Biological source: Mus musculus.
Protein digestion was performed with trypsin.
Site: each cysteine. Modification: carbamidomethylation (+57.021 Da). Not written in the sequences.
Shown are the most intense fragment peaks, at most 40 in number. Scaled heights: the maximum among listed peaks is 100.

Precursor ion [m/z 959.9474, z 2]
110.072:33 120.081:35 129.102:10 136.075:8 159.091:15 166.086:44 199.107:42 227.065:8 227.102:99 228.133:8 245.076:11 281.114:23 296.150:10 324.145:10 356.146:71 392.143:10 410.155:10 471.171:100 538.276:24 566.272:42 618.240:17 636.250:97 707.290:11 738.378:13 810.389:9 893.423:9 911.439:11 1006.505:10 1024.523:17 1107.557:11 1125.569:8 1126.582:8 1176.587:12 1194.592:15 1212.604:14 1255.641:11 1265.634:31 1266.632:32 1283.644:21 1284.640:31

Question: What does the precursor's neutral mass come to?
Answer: From (m/z − 1.00728) × 2 we get 1917.880 Da.

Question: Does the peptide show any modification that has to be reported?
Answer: No modifications to list.

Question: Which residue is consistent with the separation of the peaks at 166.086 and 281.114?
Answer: The observed gap, 115.028, agrees with the residue mass of aspartate (D), 115.027.

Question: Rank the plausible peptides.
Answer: LEWHPFTLTSAPEEDF
Probability correct: 99%

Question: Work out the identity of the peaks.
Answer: 110.072 -> imm H; 120.081 -> imm F; 159.091 -> imm W; 166.086 -> y1; 199.107 -> internal-PE-CO; 227.065 -> internal-ED-H2O; 227.102 -> internal-PE; 245.076 -> internal-ED; 281.114 -> y2; 296.150 -> internal-WH-CO; 324.145 -> internal-WH; 356.146 -> internal-PEE; 392.143 -> y3-H2O; 410.155 -> y3; 471.171 -> internal-PEED; 538.276 -> a4; 566.272 -> b4; 618.240 -> y5-H2O; 636.250 -> y5; 707.290 -> y6; 810.389 -> b6; 893.423 -> b7-H2O; 911.439 -> b7; 1006.505 -> b8-H2O; 1024.523 -> b8; 1107.557 -> b9-H2O; 1125.569 -> b9; 1126.582 -> b9 iso1; 1194.592 -> b10-H2O; 1212.604 -> b10; 1255.641 -> a11; 1265.634 -> b11-H2O; 1266.632 -> b11-H2O iso1; 1283.644 -> b11; 1284.640 -> b11 iso1

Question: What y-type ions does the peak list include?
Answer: y1, y2, y3, y5 and y6.

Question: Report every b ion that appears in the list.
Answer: b4, b6, b7, b8, b9, b10 and b11.

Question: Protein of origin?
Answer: NADPH oxidase 2 (Cybb, Q61093), residues 335 to 350.